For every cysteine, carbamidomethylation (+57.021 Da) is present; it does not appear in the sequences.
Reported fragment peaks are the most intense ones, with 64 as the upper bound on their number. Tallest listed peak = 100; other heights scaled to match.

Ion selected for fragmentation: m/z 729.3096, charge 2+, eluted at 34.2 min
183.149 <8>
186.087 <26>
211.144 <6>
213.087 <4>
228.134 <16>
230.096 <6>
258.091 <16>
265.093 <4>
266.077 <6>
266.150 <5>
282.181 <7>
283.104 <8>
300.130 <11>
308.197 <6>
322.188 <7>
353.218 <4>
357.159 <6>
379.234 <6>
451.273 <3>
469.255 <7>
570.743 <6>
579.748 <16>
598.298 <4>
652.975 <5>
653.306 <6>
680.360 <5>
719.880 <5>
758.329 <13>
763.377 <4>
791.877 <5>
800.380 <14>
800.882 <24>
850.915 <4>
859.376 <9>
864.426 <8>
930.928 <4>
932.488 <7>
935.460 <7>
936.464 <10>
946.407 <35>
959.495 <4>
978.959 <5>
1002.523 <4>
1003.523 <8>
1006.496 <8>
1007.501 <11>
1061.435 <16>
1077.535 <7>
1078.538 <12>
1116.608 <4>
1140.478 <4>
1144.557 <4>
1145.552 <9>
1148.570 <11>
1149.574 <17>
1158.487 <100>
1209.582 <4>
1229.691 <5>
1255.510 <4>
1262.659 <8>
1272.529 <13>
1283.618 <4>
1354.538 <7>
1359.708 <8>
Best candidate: NANPDSTCEFFR (99%)
Theoretical neutral mass: 1456.6041 Da
Matched intensity: 45%
Backbone bonds with an ion: 9 of 11
From protein: NADH dehydrogenase (Ubiquinone)-like protein (CTHT_0048740, G0SB35)
Peptide ends: one end was not made by the enzyme
Order not fixed by the main ion series: N1-A2, F11-R12
Fragment assignments:
- b2, 186.087
- int(PD), 213.087
- b3-17, 283.104
- b3, 300.130
- y2, 322.188
- y3, 469.255
- y9-18^2, 570.743
- y9^2, 579.748
- y4, 598.298
- y5, 758.329
- y6, 859.376
- y7, 946.407
- y8, 1061.435
- y9-18, 1140.478
- y9, 1158.487
- y10-17, 1255.510
- y10, 1272.529

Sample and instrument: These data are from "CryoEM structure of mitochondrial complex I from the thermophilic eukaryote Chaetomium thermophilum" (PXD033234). Species of origin: Thermochaetoides thermophila. Experimental condition: material: purified mitochondrial complex I. Proteolysis: trypsin. Spectra were acquired by HCD fragmentation; the instrument was Orbitrap Fusion Lumos.